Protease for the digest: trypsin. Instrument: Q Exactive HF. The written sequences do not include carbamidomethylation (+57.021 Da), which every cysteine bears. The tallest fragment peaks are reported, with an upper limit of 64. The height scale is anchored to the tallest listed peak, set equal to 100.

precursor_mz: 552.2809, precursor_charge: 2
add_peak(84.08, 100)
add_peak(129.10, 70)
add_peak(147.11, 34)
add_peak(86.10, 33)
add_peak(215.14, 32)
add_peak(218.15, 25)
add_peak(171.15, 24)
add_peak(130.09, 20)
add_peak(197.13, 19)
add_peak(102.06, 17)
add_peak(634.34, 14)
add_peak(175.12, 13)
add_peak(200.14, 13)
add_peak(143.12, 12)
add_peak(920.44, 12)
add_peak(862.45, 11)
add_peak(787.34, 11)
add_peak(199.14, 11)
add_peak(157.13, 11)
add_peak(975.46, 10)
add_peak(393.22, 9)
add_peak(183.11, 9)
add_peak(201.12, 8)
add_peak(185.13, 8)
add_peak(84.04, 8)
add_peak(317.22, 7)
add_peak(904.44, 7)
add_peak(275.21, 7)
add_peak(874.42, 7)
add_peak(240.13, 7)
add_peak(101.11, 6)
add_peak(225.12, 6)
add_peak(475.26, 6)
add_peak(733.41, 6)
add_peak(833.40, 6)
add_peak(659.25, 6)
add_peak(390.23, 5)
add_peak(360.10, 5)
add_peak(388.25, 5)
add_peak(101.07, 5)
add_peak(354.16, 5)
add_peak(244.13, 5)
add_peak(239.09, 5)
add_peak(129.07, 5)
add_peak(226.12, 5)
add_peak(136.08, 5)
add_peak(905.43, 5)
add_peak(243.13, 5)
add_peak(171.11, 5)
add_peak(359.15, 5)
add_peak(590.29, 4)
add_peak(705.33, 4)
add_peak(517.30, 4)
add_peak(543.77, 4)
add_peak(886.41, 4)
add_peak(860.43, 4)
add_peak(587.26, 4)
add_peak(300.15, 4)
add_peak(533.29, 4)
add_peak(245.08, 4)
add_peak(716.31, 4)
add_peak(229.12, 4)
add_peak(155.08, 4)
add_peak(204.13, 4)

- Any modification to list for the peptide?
  No, none to report.

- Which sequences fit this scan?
  KDDEVEAVAK (prob. 99%)

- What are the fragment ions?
  84.04 imm(E-H2O) | 84.08 imm(K-NH3) | 101.11 a1+ | 102.06 imm(E) | 129.10 y1-H2O+ | 130.09 y1-NH3+ | 147.11 y1+ | 200.14 y2-H2O+ | 201.12 y2-NH3+ | 218.15 y2+ | 226.12 b2-H2O+ | 244.13 b2+ | 300.15 internal-VEA | 317.22 y3+ | 359.15 b3+ | 360.10 internal-DDE | 388.25 y4+ | 517.30 y5+ | 587.26 b5+ | 716.31 b6+ | 787.34 b7+ | 860.43 y8+ | 886.41 b8+ | 975.46 y9+
Likely co-fragmented peptide: VTAQEADGSVK (2+, m/z 552.78): 390.23 y4+ | 705.33 y7+ | 833.40 y8+ | 904.44 y9+